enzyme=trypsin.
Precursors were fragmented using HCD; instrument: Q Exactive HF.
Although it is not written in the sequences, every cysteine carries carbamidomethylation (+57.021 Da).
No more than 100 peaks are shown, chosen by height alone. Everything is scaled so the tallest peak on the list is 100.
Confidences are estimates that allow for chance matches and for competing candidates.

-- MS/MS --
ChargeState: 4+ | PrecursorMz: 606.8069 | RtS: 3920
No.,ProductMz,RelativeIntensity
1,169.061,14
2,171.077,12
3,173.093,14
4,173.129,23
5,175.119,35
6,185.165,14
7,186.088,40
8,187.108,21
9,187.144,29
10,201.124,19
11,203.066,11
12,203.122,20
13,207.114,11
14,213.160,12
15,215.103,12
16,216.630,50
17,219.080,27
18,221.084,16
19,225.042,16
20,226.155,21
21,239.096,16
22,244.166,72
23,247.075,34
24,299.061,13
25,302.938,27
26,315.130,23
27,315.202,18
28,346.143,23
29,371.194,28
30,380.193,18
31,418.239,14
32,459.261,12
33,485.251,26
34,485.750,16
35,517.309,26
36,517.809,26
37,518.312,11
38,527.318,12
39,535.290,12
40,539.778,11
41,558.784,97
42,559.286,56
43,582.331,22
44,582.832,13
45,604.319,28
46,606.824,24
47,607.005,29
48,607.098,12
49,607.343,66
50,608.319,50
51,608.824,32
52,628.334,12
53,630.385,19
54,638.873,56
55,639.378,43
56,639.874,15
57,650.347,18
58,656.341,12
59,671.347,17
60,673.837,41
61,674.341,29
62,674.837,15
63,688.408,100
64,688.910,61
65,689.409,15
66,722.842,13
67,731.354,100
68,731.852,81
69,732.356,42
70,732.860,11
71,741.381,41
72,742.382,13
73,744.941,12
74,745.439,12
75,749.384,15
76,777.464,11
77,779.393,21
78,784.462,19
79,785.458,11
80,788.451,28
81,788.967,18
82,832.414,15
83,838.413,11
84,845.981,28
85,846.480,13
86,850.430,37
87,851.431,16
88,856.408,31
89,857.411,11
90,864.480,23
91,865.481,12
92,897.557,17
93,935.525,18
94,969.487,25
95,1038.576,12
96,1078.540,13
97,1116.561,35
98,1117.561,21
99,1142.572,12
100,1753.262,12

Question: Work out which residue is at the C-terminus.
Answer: Arginine (R).

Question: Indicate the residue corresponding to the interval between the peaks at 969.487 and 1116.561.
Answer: It works out to 147.074, which fits phenylalanine (F) (residue mass 147.068).

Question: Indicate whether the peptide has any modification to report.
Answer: Nope.

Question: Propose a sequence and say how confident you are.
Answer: KKYDVDTLDMVFLDHWKDR
Reliability: 99%

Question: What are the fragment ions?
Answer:
731.35,y11^2
558.78,y8^2
731.85,y11^2 isotope
559.29,y8^2 isotope
732.36,y11^2 2nd isotope
673.84,y10^2
741.38,y5
850.43,b7
1116.56,y8
175.12,y1
856.41,y6
674.34,y10^2 isotope
604.32,y4
371.19,y5^2
485.25,y7^2
969.49,y7
346.14,DMV internal
1117.56,y8 isotope
851.43,b7 isotope
485.75,y7^2 isotope
749.38,b6
832.41,b7-H2O
674.84,y10^2 2nd isotope
418.24,y3
742.38,y5 isotope
1078.54,b9
722.84,y11-NH3^2
535.29,b4
838.41,y13^2
539.78,b9^2
857.41,y6 isotope
732.86,y11^2 3rd isotope

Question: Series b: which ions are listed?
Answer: b4, b6, b7 and b9.

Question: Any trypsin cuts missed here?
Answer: Yes: after K1, K2 and K17 (3 in all).

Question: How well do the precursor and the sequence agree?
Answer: theoretical_mz=606.8059; error=+1.7 ppm.

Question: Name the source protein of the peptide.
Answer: Catechol O-methyltransferase (COMT, P21964), residues 178 to 196.